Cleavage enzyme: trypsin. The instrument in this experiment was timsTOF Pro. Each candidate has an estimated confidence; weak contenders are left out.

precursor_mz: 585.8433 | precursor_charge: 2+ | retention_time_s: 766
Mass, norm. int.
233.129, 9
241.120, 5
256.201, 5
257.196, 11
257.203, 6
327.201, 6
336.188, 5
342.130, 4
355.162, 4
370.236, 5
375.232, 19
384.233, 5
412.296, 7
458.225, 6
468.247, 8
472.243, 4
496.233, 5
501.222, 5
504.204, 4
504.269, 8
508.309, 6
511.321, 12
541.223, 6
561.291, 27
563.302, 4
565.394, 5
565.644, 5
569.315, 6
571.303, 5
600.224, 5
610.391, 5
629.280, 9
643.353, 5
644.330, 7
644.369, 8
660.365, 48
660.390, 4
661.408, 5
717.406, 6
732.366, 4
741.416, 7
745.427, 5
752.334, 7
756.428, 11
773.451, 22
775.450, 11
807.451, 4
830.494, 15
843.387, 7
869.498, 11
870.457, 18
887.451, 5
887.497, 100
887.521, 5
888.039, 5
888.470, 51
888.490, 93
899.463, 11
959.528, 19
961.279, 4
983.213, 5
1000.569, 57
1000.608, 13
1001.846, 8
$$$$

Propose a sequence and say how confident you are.
- (+57.02)-LINLVGESLR (85%)

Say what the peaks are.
{"256.201": "a2", "327.201": "int. NLV", "370.236": "a3", "375.232": "y3", "504.269": "y4", "511.321": "b4", "561.291": "y5", "610.391": "b5", "660.365": "y6", "756.428": "y7-NH3", "773.451": "y7", "869.498": "y8-H2O", "870.457": "y8-NH3", "887.497": "y8", "1000.569": "y9"}

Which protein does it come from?
Large proline-rich protein BAG6 (Bag6, Q9Z1R2), residues 323 to 332.

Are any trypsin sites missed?
No site was missed.